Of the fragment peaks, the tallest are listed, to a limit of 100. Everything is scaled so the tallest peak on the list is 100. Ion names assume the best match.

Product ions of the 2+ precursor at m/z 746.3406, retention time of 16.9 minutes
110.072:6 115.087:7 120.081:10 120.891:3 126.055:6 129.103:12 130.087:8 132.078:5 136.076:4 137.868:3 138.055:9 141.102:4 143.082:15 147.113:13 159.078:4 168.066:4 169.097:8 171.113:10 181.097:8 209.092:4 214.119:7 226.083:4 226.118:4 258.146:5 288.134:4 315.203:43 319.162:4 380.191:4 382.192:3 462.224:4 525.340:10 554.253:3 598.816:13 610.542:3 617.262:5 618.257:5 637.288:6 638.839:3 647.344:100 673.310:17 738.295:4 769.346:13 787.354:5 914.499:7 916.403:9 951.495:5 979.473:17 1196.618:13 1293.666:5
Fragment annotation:
* 147.113 = y1 +K
* 319.162 = y3 +DG
* 673.310 = y6 +PQE
* 787.354 = y7 +N
* 143.082 = b2 +AA
* 214.119 = b3 +A
* 916.403 = b9
* 129.103 = y1-18
* 130.087 = y1-17
* 769.346 = y7-18
* 115.087 = a2
* 120.081 = F immonium
Candidate sequences:
  AAASFQENPQEDGK [near certain]
Modified residues: none
Elemental formula: C62H94N18O25
Share of listed intensity explained: 25%
Cleavages seen: 7 of 13
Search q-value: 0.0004
Precursor neutral mass: 1490.667 Da

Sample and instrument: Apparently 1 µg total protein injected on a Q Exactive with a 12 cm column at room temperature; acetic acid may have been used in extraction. Cleaved with trypsin. Ions fragmented via HCD.